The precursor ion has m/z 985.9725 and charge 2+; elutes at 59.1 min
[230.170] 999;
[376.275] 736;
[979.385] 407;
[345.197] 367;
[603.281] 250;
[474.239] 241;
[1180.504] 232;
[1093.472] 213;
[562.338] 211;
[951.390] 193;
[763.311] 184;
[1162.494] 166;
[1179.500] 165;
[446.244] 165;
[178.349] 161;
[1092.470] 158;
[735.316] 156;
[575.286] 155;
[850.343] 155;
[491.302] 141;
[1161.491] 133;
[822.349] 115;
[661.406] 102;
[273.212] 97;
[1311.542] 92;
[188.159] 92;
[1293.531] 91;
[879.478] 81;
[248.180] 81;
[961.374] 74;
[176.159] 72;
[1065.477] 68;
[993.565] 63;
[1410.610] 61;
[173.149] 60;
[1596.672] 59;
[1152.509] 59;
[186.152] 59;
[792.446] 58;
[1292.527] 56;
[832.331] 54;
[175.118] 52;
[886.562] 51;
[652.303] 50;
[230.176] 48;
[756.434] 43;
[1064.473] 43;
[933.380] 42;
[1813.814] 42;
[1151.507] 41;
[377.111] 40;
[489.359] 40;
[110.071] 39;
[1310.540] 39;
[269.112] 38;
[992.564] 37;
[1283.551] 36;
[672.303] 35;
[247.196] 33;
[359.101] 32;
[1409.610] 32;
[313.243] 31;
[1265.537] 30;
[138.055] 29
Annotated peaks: y1 +K(tmt) = 376.275, y2 +D = 491.302, y3 +A = 562.338, y4 +V = 661.406, y5 +M = 792.446, y6 +S = 879.478, y7 +L = 992.564, b1 +(tmt)-D = 345.197, b2 +E = 474.239, b3 +E = 603.281, b4 +C(cam) = 763.311, b5 +S = 850.343, b6 +E = 979.385, b7 +L = 1092.470, b8 +S = 1179.500, b9 +M = 1310.540, b10 +V = 1409.610, b5-H2O = 832.331, b6-H2O = 961.374, b8-H2O = 1161.491, b9-H2O = 1292.527, a2 = 446.244, a3 = 575.286, a4 = 735.316, a5 = 822.349, a6 = 951.390, a7 = 1064.473, a8 = 1151.507, EC(cam)S-H2O internal = 359.101, EC(cam)S internal = 377.111, whole tag = 230.170, b7 M+1 = 1093.472, b8-H2O M+1 = 1162.494, b8 M+1 = 1180.504
Candidate sequences:
1) (tmt)-DEEC(cam)SELSMVADK(tmt) - high
Elemental formula: C75[13C]8H137N17[15N]2O31S2
Monoisotopic mass: 1969.9378 Da
Explained intensity: 78%

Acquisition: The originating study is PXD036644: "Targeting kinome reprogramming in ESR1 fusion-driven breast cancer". The study covers Homo sapiens and Mus musculus. Sample details: material: patient-derived xenograft tumor; clinical group: ER-positive breast cancer; fraction: 05. The digesting enzyme was trypsin. Acquisition details: instrument LTQ Orbitrap, fragmentation HCD.